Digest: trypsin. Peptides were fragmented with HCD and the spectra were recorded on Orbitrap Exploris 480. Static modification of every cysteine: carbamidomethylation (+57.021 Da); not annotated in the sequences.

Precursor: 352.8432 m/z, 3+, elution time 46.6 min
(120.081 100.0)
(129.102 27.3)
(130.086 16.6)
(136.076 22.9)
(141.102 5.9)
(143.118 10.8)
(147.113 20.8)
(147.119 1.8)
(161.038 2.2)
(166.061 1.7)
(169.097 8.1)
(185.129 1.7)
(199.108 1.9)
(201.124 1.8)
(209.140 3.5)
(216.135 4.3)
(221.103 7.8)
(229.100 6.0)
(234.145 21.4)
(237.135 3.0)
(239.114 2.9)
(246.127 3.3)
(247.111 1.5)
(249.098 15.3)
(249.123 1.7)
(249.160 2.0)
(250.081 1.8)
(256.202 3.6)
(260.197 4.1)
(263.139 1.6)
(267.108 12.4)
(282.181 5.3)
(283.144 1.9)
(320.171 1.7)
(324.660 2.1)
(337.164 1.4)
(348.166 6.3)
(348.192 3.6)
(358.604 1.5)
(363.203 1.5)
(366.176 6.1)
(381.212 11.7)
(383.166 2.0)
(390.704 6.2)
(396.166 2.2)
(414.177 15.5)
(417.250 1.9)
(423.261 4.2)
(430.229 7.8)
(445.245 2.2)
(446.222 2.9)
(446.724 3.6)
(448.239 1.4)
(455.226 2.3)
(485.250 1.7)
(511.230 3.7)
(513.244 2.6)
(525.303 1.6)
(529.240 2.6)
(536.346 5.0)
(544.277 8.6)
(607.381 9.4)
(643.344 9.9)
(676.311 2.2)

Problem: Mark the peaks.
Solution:
y1 +K 147.113
y2 +S 234.145
y3 +F 381.212
y4 +Y 544.277
y5 +V 643.344
y6 2+ +H 390.704
y7 2+ +E 455.226
b3 +FEH 414.177
b4 +V 513.244
b5 +Y 676.311
y1-H2O 129.102
y1-NH3 130.086
y2-H2O 216.135
y3-H2O 363.203
y7-H2O 2+ 446.222
b3-H2O 396.166
a2 249.123
a4 485.250
HV-CO internal 209.140
HV internal 237.135
EH-CO internal 239.114
EH-H2O internal 249.098
VY internal 263.139
EH internal 267.108
EHV-H2O internal 348.166
EHV internal 366.176
EHVY internal 529.240
immonium F 120.081
immonium Y 136.076

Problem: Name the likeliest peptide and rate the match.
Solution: FEHVYFSK
Est. probability: 0.99

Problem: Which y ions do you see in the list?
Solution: y1, y2, y3, y4, y5, y6 and y7.

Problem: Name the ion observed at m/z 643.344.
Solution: Ion: y5. m/z: 643.344. Corresponds to the last 5 residues (VYFSK), charge 1+.